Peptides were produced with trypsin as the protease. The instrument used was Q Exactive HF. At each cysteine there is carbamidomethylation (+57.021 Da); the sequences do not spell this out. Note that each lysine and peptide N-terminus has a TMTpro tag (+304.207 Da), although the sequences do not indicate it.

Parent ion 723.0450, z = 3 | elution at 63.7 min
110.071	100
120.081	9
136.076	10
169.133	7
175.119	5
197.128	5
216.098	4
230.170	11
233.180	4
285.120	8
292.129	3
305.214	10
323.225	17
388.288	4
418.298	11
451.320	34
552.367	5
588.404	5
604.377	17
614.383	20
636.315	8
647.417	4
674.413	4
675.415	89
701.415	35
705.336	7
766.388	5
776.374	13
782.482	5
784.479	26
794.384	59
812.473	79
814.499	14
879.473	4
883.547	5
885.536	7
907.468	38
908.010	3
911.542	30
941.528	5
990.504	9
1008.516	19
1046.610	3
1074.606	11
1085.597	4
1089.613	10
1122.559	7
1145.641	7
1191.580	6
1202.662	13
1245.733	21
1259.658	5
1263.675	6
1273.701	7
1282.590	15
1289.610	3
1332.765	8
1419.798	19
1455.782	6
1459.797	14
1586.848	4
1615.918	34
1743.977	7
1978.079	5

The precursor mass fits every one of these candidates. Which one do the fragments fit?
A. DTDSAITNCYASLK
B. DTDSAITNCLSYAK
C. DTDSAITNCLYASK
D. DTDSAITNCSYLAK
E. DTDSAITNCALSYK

Option E, DTDSAITNCALSYK. Ion matches (b and y): 8 for A, 8 for B, 8 for C, 8 for D and 11 for E.

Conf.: confident
Fragment ions:
794.384 b(5)
907.468 b(6)
701.415 y(3)
451.320 y(1)
614.383 y(2)
1008.516 b(7)
1282.590 b(9)
814.499 y(4)
776.374 b(5)-H2O
305.214 intact tag
136.076 immonium Y
990.504 b(7)-H2O
636.315 b(3)
705.336 b(4)-H2O
885.536 y(5)
1122.559 b(8)
766.388 a(5)
879.473 a(6)